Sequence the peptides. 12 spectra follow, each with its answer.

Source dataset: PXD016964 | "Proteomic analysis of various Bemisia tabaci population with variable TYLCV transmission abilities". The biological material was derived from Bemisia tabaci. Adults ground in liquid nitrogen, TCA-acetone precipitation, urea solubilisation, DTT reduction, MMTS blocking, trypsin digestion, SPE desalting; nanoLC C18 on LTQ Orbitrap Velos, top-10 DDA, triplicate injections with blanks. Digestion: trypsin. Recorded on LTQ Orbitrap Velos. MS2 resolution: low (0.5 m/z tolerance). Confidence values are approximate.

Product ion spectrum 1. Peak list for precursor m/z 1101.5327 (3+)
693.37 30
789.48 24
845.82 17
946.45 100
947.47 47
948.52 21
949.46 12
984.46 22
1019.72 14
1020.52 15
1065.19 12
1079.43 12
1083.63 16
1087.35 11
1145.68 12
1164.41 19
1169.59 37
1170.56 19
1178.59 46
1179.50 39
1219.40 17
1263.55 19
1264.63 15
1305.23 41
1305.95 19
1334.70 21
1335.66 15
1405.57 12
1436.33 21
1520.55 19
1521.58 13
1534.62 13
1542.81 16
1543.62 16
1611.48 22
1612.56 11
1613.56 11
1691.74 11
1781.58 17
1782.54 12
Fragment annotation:
693.37,y6
946.45,y9 +PGV
1219.40,y12 +DGT
1405.57,y14 +GE
1611.48,y16 +GC[Methylthio]
1781.58,y18 +GI
984.46,y19++ +W
1019.72,y20++ +A
1164.41,b11
1263.55,b12 +V
1334.70,b13 +A
1520.55,b14 +W
789.48,b15++ +G
845.82,b16++ +I
1178.59,b23++
1305.23,b26++ +PGV
1436.33,b28++ +YV
1542.81,b30++ +NV
1087.35,y11-NH3
1169.59,b23-H2O++
947.47,y9 isotope
1264.63,b12 isotope
1335.66,b13 isotope
1521.58,b14 isotope
1612.56,y16 isotope
1782.54,y18 isotope
First choice: SRPGYYAQAGIVAWGIGC[Methylthio]GEDGTPGVYVNVAK selected as M+1 (strong, 90%)
Monoisotopic mass: 3300.5696 Da; Cleavages seen: 12 of 31

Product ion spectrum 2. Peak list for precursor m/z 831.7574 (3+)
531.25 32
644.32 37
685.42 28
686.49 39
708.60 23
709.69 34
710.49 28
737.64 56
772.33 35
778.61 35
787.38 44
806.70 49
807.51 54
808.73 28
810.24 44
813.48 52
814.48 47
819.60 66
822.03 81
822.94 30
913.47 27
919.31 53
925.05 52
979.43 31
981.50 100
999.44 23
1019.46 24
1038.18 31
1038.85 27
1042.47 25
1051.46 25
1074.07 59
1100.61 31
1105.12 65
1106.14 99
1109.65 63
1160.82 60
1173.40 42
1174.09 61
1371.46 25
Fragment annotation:
531.25,y5
644.32,y6 +L
772.33,y7 +Q
919.31,y8 +F
787.38,b15++
925.05,b17++ +FQ
981.50,b18++ +L
1038.85,b19++ +N
1074.07,b20++ +A
1109.65,b21++ +A
1173.40,y22++ or b22++
First choice: FVESNFHLALAAGSEFQLNAAQK selected as M+1 (strong, 90%)
Monoisotopic mass: 2491.2496 Da; Cleavages seen: 7 of 22

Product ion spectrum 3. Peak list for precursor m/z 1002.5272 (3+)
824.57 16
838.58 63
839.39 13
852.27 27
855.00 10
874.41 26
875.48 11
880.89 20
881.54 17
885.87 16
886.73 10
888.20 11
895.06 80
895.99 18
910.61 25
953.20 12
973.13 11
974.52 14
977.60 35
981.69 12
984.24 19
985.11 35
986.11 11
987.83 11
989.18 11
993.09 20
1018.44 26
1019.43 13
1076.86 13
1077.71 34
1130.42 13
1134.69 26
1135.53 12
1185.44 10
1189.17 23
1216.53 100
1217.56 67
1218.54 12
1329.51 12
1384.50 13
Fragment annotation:
824.57,y8
1018.44,y10 +PP
1216.53,y12 +PT
1329.51,y13 +L
910.61,y18++
1076.86,y21++ +GFE
1134.69,y22++ +N[Deamidated]
852.27,b8
1185.44,b11 +GFE
838.58,b16++
895.06,b17++ +L
1189.17,b23++
985.11,b19-H2O++
1019.43,y10 isotope
1217.56,y12 isotope
First choice: VTYTSGKN[Deamidated]GFEPQGAHLPTPPPVPEAIAK selected as M+1 (strong, 85%)
Monoisotopic mass: 3003.5342 Da; Cleavages seen: 8 of 28

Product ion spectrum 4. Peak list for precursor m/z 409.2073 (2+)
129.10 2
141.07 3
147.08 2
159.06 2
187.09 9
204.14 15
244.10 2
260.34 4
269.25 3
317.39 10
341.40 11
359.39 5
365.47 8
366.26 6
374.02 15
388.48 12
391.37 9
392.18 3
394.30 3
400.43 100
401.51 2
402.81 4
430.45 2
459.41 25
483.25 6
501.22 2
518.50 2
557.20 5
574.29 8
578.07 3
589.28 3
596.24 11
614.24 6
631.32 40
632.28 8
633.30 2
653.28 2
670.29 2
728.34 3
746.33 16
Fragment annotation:
147.08,y1 +K
204.14,y2 +G
317.39,y3 +L
459.41,y5 +AA
574.29,y6 +D
631.32,y7 +G
746.33,y8 +N[Deamidated]
374.02,y8++
187.09,b2 +AN[Deamidated]
244.10,b3 +G
501.22,b6 +DAA
614.24,b7 +L
129.10,y1-H2O
728.34,y8-H2O
483.25,b6-H2O
596.24,b7-H2O
653.28,b8-H2O
159.06,a2
400.43,prec-H2O++
632.28,y7 isotope
First choice: AN[Deamidated]GDAALGK (very strong, 99%)
Monoisotopic mass: 816.3977 Da; Cleavages seen: 7 of 8

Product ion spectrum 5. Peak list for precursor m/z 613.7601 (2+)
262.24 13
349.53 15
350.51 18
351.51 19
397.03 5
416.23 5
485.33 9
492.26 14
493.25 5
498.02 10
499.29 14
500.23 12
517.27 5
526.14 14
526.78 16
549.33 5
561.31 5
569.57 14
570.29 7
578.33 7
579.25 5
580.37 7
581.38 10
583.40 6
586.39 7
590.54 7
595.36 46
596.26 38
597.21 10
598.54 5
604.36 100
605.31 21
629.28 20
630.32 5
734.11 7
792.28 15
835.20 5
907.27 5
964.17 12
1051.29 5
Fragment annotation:
262.24,y2 +SR
492.26,y4 +TE
629.28,y5 +H
792.28,y6 +Y
907.27,y7 +D
498.02,y8++ +S
734.11,b7
835.20,b8 +T
964.17,b9 +E
416.23,b5-H2O
526.14,y9++ or b10++
604.36,prec-H2O++
493.25,y4 isotope
630.32,y5 isotope
First choice: SSGSDYHTESR selected as M+1 (very strong, 99%)
Monoisotopic mass: 1224.5007 Da; Cleavages seen: 7 of 10

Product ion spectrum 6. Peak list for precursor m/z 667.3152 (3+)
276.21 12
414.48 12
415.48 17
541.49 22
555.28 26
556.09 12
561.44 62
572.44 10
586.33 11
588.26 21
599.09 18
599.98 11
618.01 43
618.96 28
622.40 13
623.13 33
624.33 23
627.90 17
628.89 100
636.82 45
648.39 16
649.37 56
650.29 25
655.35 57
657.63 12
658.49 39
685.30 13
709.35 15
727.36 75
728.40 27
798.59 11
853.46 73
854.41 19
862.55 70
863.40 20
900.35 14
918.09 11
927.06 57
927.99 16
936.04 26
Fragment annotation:
276.21,y2 +EK
727.36,y6
561.44,y14+++
628.89,y16+++ +SD
588.26,b5
900.35,b8 +PSK
572.44,b10++ +EN
636.82,b11++ +E
862.55,b15++
927.06,b16++ +E
709.35,y6-H2O
627.90,b11-H2O++
853.46,b15-H2O++
918.09,b16-H2O++
685.30,b6 or b12++
728.40,y6 isotope
First choice: DSDNRPSKENEPPKEEK selected as M+1 (strong, 90%)
Monoisotopic mass: 1997.9290 Da; Cleavages seen: 8 of 16

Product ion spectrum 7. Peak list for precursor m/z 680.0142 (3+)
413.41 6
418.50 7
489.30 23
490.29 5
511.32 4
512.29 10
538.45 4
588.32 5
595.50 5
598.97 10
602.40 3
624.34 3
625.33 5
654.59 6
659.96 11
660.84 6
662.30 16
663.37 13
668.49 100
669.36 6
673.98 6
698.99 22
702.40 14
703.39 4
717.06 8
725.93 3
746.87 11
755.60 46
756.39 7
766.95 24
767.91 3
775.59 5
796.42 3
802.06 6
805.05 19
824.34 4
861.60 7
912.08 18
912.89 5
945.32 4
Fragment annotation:
489.30,y5
588.32,y6 +V
702.40,y7 +N
598.97,y11++
698.99,y13++ +AE
755.60,y14++ +L
805.05,y15++ +V
861.60,y16++ +L
912.08,y17++ +T
668.49,b12++
725.93,b13++ +N
775.59,b14++ +V
511.32,b5-H2O
512.29,b5-NH3
624.34,b6-H2O
625.33,b6-NH3
659.96,b12-H2O++
717.06,b13-H2O++
746.87,y14-NH3++ or y14-H2O++
703.39,y7 isotope
First choice: QSTLVLAEHNNENVAAATR (very strong, 99%)
Monoisotopic mass: 2037.0239 Da; Cleavages seen: 9 of 18

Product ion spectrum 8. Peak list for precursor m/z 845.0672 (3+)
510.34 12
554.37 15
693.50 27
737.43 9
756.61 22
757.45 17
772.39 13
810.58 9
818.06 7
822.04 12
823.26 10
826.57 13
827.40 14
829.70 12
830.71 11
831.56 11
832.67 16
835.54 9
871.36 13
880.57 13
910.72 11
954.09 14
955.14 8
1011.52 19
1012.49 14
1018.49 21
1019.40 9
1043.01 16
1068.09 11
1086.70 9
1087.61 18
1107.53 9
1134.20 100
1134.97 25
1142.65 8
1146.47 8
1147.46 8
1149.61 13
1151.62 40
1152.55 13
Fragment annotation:
510.34,y4
772.39,y6 +FD
871.36,y7 +V
1146.47,y9 +QF
827.40,y13++
1151.62,y18++
1107.53,b9
693.50,b11++ +YD
880.57,b14++ +QFV
1011.52,b16++ +FD
1068.09,b17++ +I
1149.61,b18++ +Y
822.04,b13-H2O++
554.37,b9++ or b13+++
954.09,b15++ or y15++
1018.49,y8 or y16++
First choice: TKEHERPNDYDQFVFDIYSK selected as M+2 (very strong, 99%)
Monoisotopic mass: 2530.1765 Da; Cleavages seen: 9 of 19

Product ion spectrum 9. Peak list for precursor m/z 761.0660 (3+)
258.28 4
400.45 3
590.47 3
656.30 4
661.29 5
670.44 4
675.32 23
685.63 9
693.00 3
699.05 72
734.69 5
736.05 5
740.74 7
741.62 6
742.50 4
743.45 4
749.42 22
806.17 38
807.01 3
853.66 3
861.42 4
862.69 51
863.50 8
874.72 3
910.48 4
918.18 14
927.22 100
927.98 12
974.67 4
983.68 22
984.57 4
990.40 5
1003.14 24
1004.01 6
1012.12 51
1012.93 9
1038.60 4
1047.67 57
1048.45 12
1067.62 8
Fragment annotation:
661.29,y5
861.42,y7 +SL
990.40,y8 +E
685.63,y11++ +HLE
749.42,y12++ +Q
806.17,y13++ +I
862.69,y14++ +I
927.22,y15++ +E
983.68,y16++ +L
1012.12,y17++ +G
675.32,y17+++
1047.67,y18++ +A
699.05,y18+++
670.44,b7
874.72,b16++
1067.62,b19++ +KEE
918.18,y15-H2O++
1038.60,y18-H2O++
1003.14,b18++ or y17-H2O++
First choice: GEAGLEIIQHLEESLQKEEK selected as M+1 (very strong, 99%)
Monoisotopic mass: 2279.1645 Da; Cleavages seen: 13 of 19

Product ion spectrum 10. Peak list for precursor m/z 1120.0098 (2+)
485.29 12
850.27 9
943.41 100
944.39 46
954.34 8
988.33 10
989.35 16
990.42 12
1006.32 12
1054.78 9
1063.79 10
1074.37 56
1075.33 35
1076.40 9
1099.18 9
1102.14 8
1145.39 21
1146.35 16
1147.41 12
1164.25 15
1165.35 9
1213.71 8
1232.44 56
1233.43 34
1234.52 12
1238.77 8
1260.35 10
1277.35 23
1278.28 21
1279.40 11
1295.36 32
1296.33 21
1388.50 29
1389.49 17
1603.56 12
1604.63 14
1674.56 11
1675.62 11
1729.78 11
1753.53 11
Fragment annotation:
485.29,y3 +FYR
943.41,y7
1074.37,y8 +M
1145.39,y9 +A
1232.44,y10 +S
1388.50,y12 +GV
1603.56,y14 +SQ
1674.56,y15 +A
850.27,b8
1006.32,b10 +GV
1164.25,b12 +SA
1295.36,b13 +M
1753.53,b17
988.33,b10-H2O
989.35,b10-NH3
1277.35,b13-H2O
944.39,y7 isotope
990.42,b10-NH3 isotope
1075.33,y8 isotope
1165.35,b12 isotope
1233.43,y10 isotope
1296.33,b13 isotope
1389.49,y12 isotope
1604.63,y14 isotope
1675.62,y15 isotope
First choice: C[Methylthio]QNTAASQGVSAMPTFIFYR selected as M+1 (strong, 90%)
Monoisotopic mass: 2237.0068 Da; Cleavages seen: 8 of 19

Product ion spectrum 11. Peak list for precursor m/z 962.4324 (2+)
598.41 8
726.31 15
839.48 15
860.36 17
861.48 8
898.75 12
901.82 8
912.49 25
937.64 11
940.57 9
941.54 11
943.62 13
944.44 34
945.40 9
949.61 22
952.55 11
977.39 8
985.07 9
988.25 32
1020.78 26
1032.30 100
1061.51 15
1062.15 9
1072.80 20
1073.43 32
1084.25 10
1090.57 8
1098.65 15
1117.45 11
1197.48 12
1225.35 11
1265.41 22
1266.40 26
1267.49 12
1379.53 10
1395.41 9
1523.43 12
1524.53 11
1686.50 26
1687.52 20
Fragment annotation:
598.41,y4
726.31,y5 +Q
839.48,y6 +L
1117.45,y8 +YD
1266.40,y9 +C[Methylthio]
1523.43,y11 +EQ
1686.50,y12 +Y
912.49,y13++ +H
1084.25,b8
1197.48,b9 +L
1267.49,y9 isotope
1524.53,y11 isotope
1687.52,y12 isotope
First choice: VHYEQC[Methylthio]YDLQLFYR selected as M+1 (very strong, 99%)
Monoisotopic mass: 1921.8491 Da; Cleavages seen: 8 of 13

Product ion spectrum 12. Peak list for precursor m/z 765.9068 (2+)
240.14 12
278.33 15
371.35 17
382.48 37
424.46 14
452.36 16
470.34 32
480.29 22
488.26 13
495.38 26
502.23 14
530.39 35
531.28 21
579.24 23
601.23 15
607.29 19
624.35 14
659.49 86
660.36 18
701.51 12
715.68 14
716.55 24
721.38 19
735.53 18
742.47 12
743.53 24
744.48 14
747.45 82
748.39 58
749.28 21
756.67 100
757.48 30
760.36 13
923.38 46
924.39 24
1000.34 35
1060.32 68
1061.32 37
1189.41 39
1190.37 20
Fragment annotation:
760.36,y6
923.38,y7 +Y
1060.32,y8 +H
1189.41,y9 +E
715.68,y11++ +LK
470.34,b4
607.29,b5 +H
452.36,b4-H2O
579.24,a5
659.49,y5 or y10++
742.47,a6 or y6-H2O
756.67,prec-H2O++
924.39,y7 isotope
1061.32,y8 isotope
1190.37,y9 isotope
First choice: VLKEHYTQNIER selected as M+1 (very strong, 98%)
Monoisotopic mass: 1528.7998 Da; Cleavages seen: 5 of 11